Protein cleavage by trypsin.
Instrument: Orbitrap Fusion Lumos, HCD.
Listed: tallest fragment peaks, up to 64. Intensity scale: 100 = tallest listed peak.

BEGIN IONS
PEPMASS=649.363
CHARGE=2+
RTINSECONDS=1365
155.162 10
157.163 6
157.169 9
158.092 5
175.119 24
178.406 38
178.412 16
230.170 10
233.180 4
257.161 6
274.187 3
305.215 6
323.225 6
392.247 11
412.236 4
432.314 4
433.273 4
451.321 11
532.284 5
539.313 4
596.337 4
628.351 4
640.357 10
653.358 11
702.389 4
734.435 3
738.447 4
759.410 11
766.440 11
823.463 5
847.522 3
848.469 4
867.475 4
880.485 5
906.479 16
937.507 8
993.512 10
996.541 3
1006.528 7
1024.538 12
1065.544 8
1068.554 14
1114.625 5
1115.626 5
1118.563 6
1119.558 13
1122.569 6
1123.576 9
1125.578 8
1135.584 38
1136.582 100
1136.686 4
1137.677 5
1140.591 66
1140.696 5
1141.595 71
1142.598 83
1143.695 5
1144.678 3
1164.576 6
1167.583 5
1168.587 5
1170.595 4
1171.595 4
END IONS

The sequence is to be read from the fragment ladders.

Neutral mass 1296.711 Da (precursor m/z 649.363, 2+).

y-ion series, C-terminus onward, starting at 19.018 (water plus a proton):
y1 175.119: +156.101 = R
y2 274.187: +99.068 = V
y(n) 532.284: +258.097 = perhaps E + E
y(n) 702.389: +170.105 = a gap that could be A + V, or G + L/I
y(n) 759.410: +57.021 = G
y(n) 906.479: +147.069 = F
MH+ exceeds the last y ion by 391.24, corresponding to S with the terminal +304.21

Reading the b ions from the N-terminus, with a proton (1.007) as the start:
b1 392.247: +391.240 = S with the terminal +304.21
b2 539.313: +147.066 = F
b3 596.337: +57.024 = G
b4 653.358: +57.021 = G
b5 766.440: +113.082 = L/I
b6 823.463: +57.023 = G
b7 880.485: +57.022 = G
b8 937.507: +57.022 = G
b9 1024.538: +87.031 = S
Step from the final b ion to the whole peptide (MH+ - H2O): 255.17 = a gap that could be R + V

This spectrum was matched to (+304.21)-SFGGLGGGSVR, which has a computed mass of 1296.711 Da. The steps do not tell L from I, so the letters chosen there are not shown by the ladders.

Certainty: secure
Labelled peaks: 158.09 -> y1-NH3, 175.12 -> y1, 257.16 -> y2-NH3, 274.19 -> y2, 305.22 -> tag ion, 392.25 -> b1, 532.28 -> y6, 539.31 -> b2, 596.34 -> b3, 640.36 -> parent-H2O^2, 653.36 -> b4, 702.39 -> y8, 738.45 -> a5, 759.41 -> y9, 766.44 -> b5, 823.46 -> b6, 880.49 -> b7, 906.48 -> y10, 937.51 -> b8, 996.54 -> a9, 1006.53 -> b9-H2O, 1024.54 -> b9